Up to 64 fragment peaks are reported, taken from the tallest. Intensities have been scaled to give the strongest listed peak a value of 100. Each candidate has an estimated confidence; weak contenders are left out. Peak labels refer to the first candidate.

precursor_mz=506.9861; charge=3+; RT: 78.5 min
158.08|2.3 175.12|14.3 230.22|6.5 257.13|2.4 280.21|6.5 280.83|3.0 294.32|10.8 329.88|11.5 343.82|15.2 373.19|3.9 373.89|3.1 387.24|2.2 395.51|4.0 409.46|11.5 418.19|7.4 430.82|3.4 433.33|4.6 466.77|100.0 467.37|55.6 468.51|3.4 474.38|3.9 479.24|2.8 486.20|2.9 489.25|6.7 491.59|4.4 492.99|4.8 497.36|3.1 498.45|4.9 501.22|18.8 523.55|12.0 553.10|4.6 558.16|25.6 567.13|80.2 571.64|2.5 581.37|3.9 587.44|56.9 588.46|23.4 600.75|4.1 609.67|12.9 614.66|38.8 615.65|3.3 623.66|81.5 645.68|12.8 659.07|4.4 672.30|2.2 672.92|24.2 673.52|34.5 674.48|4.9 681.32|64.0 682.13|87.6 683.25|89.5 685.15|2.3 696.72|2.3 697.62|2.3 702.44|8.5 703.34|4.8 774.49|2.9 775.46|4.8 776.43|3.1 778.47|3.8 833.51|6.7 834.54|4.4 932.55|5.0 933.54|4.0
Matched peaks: {"175.12": "y1 +R", "387.24": "y3 +IV", "474.38": "y4 +S", "702.44": "y6 +DL", "833.51": "y7 +M", "343.82": "b2++ +[TMT6plex]-K[TMT6plex]V", "409.46": "b3++ +M", "523.55": "b5++ +DL", "567.13": "b6++ +S", "623.66": "b7++ +I", "672.92": "b8++ +V", "158.08": "y1-NH3", "294.32": "y5++ or b1++", "466.77": "y8++ or b4++", "558.16": "b6-H2O++ or b6-NH3++", "587.44": "y5 or b1", "501.22": "p-H2O+++", "703.34": "y6 iso1", "834.54": "y7 iso1"}
Peptide call: [TMT6plex]-K[TMT6plex]VMDLSIVR
Reliability: 0.99
Mods: a TMT 6/10/11-plex tag on the N-terminus and a TMT 6/10/11-plex tag on K1; Formula: C62[13C]8H125N15[15N]2O17S; Theoretical neutral mass: 1517.9369 Da; Precursor mass error: -0.3 ppm; Intensity explained: 46%; Cleavages seen: 6 of 8; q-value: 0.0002; From protein: Nuclear factor NF-kappa-B p100 subunit (NFKB2, Q00653); Residues: 183-191; Measured neutral mass: 1517.936 Da; Order not shown by the fragments: K1-V2, D4-L5

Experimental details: The sample material stems from Homo sapiens. The sample: fraction: 2. Protein digestion was performed with trypsin. Instrument used: Orbitrap Fusion Lumos. Fragmentation used: CID. Low-resolution MS/MS; allow 0.5 m/z on fragment masses.